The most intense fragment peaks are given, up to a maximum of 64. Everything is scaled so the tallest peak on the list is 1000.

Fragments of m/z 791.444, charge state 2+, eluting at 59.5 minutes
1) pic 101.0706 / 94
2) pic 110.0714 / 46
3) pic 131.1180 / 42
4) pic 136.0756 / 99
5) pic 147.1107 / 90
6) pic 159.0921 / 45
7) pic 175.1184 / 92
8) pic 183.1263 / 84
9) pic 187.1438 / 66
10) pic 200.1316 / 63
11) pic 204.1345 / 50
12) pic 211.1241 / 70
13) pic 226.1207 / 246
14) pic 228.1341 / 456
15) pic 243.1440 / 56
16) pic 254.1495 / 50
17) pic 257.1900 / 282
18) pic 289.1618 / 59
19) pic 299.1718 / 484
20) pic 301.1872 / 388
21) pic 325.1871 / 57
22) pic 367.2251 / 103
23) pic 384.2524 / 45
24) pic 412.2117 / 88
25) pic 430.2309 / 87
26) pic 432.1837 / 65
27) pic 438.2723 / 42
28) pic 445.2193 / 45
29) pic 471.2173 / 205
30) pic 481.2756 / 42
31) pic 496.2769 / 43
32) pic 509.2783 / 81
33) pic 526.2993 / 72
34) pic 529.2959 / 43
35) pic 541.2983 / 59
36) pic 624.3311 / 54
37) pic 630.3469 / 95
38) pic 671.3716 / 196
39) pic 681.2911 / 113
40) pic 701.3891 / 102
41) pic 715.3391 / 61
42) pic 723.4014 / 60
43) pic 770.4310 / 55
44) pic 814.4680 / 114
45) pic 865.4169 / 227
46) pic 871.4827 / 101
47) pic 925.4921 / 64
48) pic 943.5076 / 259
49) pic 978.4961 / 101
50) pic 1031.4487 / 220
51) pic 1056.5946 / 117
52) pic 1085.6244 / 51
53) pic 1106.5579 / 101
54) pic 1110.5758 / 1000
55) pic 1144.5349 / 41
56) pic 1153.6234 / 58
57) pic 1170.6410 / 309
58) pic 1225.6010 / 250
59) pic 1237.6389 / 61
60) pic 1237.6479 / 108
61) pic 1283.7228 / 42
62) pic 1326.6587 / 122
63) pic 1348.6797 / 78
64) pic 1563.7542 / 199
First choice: LNAINIELATVEPGK
Probability: 99%
Next best: none in contention
Mods: none
Explained intensity: 33%
Cleavages seen: 13 of 14
Fragment annotation: 147.11 = y1, 204.13 = y2, 228.13 = b2, 299.17 = b3, 301.19 = y3, 430.23 = y4, 526.30 = b5, 529.30 = y5, 630.35 = y6, 701.39 = y7, 814.47 = y8, 925.49 = y9-H2O, 943.51 = y9, 1056.59 = y10, 1170.64 = y11, 1283.72 = y12
Likely also present: QQGYQIAIYNDNR, charge 2, m/z 791.88; its peaks: 175.12 = y1, 289.16 = y2, 681.29 = y5, 865.42 = y7, 978.50 = y8, 1106.56 = y9

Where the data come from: organism=Acipenser baerii. Protein digestion was performed with trypsin. The spectra were recorded on Orbitrap Exploris 480.